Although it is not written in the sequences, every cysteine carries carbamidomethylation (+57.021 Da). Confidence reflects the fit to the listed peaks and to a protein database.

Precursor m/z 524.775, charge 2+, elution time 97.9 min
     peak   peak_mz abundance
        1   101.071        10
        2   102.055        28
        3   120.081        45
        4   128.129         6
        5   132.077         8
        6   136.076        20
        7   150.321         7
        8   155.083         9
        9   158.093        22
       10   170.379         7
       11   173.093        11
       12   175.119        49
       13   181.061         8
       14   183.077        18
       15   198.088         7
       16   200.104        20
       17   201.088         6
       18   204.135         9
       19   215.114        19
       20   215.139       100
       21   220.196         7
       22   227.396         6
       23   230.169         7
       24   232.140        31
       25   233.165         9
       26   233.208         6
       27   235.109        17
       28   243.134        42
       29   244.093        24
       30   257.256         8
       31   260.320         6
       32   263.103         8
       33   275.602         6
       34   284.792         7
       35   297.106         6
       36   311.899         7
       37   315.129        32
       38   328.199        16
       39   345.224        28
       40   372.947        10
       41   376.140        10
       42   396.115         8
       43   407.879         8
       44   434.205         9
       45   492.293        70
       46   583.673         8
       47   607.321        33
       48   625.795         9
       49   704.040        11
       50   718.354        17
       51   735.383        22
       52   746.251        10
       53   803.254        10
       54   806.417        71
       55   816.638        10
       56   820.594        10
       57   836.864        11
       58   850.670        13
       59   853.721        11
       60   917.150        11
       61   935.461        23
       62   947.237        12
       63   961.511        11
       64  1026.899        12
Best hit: LEAQDFLGR (99%)
Modifications: none | Chemical formula: C46H73N13O15 | Monoisotopic mass: 1047.5349 Da | Matched intensity: 69% | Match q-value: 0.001 | Source protein: Copine-8 (MGAL_10B008809, A0A8B6FRD8) | Protein positions: 97-105 | Species: Mytilus galloprovincialis | Observed mass: 1047.535 Da | Order taken from the database: none
Marked peaks:
| m/z | ion |
|---|---|
| 175.119 | y1 |
| 232.140 | y2 |
| 345.224 | y3 |
| 492.293 | y4 |
| 607.321 | y5 |
| 735.383 | y6 |
| 806.417 | y7 |
| 935.461 | y8 |
| 243.134 | b2 |
| 158.093 | y1-NH3 |
| 215.114 | y2-NH3 |
| 328.199 | y3-NH3 |
| 718.354 | y6-NH3 |
| 215.139 | a2 |
| 173.093 | internal-EA-CO |
| 183.077 | internal-EA-H2O |
| 200.104 | internal-AQ |
| 201.088 | internal-EA |
| 235.109 | internal-DF-CO |
| 244.093 | internal-QD |
| 263.103 | internal-DF |
| 315.129 | internal-AQD |
| 101.071 | Imm-Q |
| 102.055 | Imm-E |
| 120.081 | Imm-F |

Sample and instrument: Source organism: Mytilus galloprovincialis. The sample: run type: fraction series; material: hemocytes; tmt mix: 5 control and 5 Vibrio splendidus infected pools; fraction: high pH fraction 2. The digest was prepared with trypsin. The instrument was LTQ Orbitrap Elite.